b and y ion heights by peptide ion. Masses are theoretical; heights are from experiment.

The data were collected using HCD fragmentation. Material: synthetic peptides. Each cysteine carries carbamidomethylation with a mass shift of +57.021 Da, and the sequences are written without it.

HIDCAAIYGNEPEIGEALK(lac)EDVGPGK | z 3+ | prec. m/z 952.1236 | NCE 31
147.113	124	y1
204.134	124	y2
251.150	130	b2
301.187	469	y3
358.208	999	y4
366.177	85	b3
451.235	38	y8 2+
457.277	230	y5
472.718	46	b8 2+
501.229	36	b9 2+
507.777	46	y9 2+
543.295	58	y10 2+
572.304	239	y6
671.298	12	b12 2+
701.346	310	y7
735.820	64	b13 2+
805.917	78	y15 2+
901.463	429	y8
920.912	9	b17 2+
927.460	8	y17 2+
1001.451	281	b9
1014.547	324	y9
1037.502	26	y19 2+
1085.584	166	y10
1129.563	39	y21 2+
1214.626	97	y11
1271.648	306	y12
1326.118	36	b24 2+
1359.152	7	y25 2+
1384.732	48	y13
1513.774	37	y14
1583.716	35	b14
1610.827	159	y15
1640.737	25	b15
1910.934	8	y18

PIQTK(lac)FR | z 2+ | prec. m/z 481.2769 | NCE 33
175.119	203	y1
211.144	155	b2
322.187	62	y2
339.203	46	b3
376.208	7	y5 2+
432.751	5	y6 2+
440.250	9	b4
522.303	74	y3
623.351	313	y4
751.410	999	y5
864.494	427	y6

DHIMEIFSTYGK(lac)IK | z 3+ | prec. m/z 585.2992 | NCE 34
147.113	173	y1
253.093	400	b2
260.197	169	y2
340.703	45	y5 2+
366.177	408	b3
460.313	92	y3
497.218	251	b4
517.334	561	y4
626.260	999	b5
680.398	547	y5
739.344	644	b6
781.445	229	y6
868.477	452	y7
886.413	81	b7
1015.546	69	y8